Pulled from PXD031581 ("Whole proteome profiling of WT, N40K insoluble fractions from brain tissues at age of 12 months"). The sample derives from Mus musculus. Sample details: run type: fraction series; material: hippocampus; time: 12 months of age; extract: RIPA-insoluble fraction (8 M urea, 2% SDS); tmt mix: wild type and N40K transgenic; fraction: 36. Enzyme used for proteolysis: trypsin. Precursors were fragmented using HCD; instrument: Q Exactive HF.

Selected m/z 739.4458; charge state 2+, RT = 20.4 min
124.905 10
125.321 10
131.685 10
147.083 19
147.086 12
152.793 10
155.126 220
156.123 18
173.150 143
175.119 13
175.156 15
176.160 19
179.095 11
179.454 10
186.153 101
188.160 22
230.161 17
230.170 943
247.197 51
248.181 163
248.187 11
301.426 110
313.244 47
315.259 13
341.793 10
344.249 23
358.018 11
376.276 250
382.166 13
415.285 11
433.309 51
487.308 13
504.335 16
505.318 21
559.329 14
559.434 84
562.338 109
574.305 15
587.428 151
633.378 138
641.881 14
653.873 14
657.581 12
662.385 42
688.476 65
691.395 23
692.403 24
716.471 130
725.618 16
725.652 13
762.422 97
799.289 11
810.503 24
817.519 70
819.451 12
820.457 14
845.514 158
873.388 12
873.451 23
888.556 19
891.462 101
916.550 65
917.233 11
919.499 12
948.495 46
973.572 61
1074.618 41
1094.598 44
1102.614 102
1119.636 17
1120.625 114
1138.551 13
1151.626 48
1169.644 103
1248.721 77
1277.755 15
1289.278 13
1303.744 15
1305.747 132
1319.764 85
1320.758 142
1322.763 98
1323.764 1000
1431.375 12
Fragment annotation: 376.276 y1 +K[TMT6plex] | 505.318 y2 +E | 562.338 y3 +G | 633.378 y4 +A | 762.422 y5 +E | 891.462 y6 +E | 587.428 b1 +[TMT6plex]-K[TMT6plex] | 716.471 b2 +E | 845.514 b3 +E | 916.550 b4 +A | 973.572 b5 +G | 1102.614 b6 +E | 487.308 y2-H2O | 873.451 y6-H2O | 559.434 a1 | 688.476 a2 | 817.519 a3 | 888.556 a4 | 1074.618 a6 | 230.170 intact tag
Likeliest peptide: [TMT6plex]-K[TMT6plex]EEAGEK[TMT6plex]
Est. probability: 99%
Mods: a TMT 6/10/11-plex tag on the N-terminus, a TMT 6/10/11-plex tag on K1 and a TMT 6/10/11-plex tag on K7 | Precursor error: +0.9 ppm | Explained intensity: 43% | Bonds covered: 6 of 6 | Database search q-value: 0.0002 | Species: Mus musculus